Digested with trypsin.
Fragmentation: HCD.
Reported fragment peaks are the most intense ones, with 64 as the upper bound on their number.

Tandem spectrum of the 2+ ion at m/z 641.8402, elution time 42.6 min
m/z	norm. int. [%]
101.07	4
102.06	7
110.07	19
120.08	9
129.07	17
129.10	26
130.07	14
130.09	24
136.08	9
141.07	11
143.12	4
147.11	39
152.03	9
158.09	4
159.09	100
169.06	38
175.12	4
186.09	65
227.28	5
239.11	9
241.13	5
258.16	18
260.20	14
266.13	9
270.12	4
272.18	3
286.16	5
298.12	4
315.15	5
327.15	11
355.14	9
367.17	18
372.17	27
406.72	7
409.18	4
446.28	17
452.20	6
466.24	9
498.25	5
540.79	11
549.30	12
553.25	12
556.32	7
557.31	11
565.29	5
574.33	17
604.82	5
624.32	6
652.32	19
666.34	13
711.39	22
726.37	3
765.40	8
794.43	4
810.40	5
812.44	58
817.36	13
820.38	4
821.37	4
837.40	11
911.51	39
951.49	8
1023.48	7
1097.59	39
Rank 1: GQWVTHQWLK (very high, 99%)
Molecular formula: C61H87N17O14
Explained intensity: 78%
Backbone bonds with an ion: 8 of 9
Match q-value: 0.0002
Neutral mass: 1281.666 Da
Termini: one end was not made by the enzyme
Order not fixed by the main ion series: G1-Q2
Ion assignments: 101.07 immonium Q, 110.07 immonium H, 129.10 y1-H2O+, 130.09 y1-NH3+, 147.11 y1+, 158.09 a2+, 159.09 immonium W, 169.06 b2-NH3+, 186.09 b2+, 239.11 int TH, 258.16 int WV-CO, 260.20 y2+, 266.13 int HQ, 286.16 int WV, 315.15 int QW, 355.14 b3-NH3+, 367.17 int THQ, 372.17 b3+, 406.72 y6++, 446.28 y3+, 452.20 int HQW, 466.24 int VTHQ, 540.79 y8-NH3++, 549.30 y8++, 553.25 int THQW, 556.32 y4-H2O+, 557.31 y4-NH3+, 565.29 int HQWL, 574.33 y4+, 604.82 y9-NH3++, 711.39 y5+, 794.43 y6-H2O+, 812.44 y6+, 837.40 b7+, 911.51 y7+, 1023.48 b8+, 1097.59 y8+